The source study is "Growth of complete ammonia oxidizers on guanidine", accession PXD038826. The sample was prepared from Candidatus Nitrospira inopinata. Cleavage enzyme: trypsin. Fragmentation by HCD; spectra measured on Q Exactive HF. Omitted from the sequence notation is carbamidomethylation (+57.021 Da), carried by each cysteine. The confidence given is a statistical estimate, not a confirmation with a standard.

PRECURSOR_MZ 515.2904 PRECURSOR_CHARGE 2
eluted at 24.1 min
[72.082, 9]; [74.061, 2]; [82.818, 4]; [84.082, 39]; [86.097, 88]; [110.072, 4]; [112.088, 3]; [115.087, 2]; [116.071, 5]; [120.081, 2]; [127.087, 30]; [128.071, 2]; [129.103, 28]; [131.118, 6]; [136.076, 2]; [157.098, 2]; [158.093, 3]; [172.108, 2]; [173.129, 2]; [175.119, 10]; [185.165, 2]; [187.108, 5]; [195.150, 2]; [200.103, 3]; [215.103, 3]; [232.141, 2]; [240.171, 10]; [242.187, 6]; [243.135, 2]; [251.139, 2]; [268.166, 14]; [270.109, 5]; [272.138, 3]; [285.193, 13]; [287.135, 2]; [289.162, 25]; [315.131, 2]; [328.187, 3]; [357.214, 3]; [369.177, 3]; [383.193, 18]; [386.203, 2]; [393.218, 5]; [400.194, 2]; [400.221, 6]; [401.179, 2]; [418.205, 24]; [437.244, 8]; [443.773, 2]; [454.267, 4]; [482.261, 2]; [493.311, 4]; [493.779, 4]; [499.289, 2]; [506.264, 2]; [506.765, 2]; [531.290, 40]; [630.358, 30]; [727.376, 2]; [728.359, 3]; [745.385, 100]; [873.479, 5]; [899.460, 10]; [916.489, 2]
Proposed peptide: (+43.01)-LKDVLEGGR
P(correct): 0.50
Not ruled out: LK(+43.01)DVLEGGR (0.40); anything else (0.10)
From protein: Proteasome-associated ATPase (arc, A0A0S4KVR7)
Protein positions: 168-176
Observed mass: 1028.566 Da
Interpreted peaks, taking the likeliest candidate:
mz,ion
175.119,y1
232.141,y2
289.162,y3
418.205,y4
531.290,y5
630.358,y6
745.385,y7
873.479,y8
437.244,y8(2+)
157.098,b1
285.193,b2
400.221,b3
499.289,b4
158.093,y1-NH3
272.138,y3-NH3
400.194,y4-H2O
401.179,y4-NH3
727.376,y7-H2O
728.359,y7-NH3
268.166,b2-NH3
383.193,b3-NH3
482.261,b4-NH3
129.103,a1
187.108,int(DV-CO)
215.103,int(DV)
243.135,int(LE)
328.187,int(DVL)
72.082,imm. V
84.082,imm. K-NH3
86.097,imm. L/I
112.088,imm. R-NH3